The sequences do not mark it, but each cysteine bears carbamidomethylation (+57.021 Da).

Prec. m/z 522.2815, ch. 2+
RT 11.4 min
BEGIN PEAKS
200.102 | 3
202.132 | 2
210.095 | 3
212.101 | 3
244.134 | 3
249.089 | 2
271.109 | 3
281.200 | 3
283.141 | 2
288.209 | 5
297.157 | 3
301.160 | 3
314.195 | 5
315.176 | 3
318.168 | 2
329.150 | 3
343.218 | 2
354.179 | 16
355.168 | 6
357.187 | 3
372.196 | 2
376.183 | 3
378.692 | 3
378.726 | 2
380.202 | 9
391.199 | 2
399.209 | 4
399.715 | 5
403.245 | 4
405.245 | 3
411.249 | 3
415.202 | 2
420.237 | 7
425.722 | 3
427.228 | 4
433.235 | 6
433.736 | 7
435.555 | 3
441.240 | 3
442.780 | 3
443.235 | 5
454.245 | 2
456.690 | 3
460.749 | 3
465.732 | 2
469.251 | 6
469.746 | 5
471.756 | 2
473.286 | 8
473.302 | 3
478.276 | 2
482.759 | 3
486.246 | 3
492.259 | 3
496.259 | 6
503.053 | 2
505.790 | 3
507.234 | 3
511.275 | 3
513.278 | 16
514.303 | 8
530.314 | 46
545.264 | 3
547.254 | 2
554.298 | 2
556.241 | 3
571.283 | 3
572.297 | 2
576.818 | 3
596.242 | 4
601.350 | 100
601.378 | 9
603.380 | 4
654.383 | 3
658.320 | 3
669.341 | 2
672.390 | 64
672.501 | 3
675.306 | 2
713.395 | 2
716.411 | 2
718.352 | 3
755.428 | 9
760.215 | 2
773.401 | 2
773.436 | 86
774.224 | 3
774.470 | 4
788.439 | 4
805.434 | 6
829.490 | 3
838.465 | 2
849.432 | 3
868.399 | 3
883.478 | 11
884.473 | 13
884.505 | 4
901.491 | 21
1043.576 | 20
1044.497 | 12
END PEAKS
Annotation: 288.209 y2 +IR, 473.286 y4 +NA, 530.314 y5 +G, 601.350 y6 +A, 672.390 y7 +A, 773.436 y8 +T, 901.491 y9 +Q, 372.196 b4, 443.235 b5 +A, 571.283 b7 +AG, 755.428 y8-H2O, 883.478 y9-H2O, 884.473 y9-NH3, 354.179 b4-H2O, 355.168 b4-NH3, 496.259 b6-H2O, 513.278 precursor-H2O++, 1043.576 precursor, 244.134 int TAA
Leading candidate: AAQTAAGNAIR, confident, 99%
Molecular formula: C42H74N16O15; Monoisotopic mass: 1042.5520 Da; Bonds covered: 7 of 10; Protein: Small ribosomal subunit protein uS11c (rps11, P56802); Protein positions: 71-81; Residues the ladder does not order: N8-A9, I10-R11

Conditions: This one is from Arabidopsis thaliana. Conditions of this sample: material: seedlings; time: 10 days; extract: anti-GFP immunoprecipitation. Cleaved with trypsin. Spectra were acquired by CID fragmentation; the instrument was timsTOF Pro.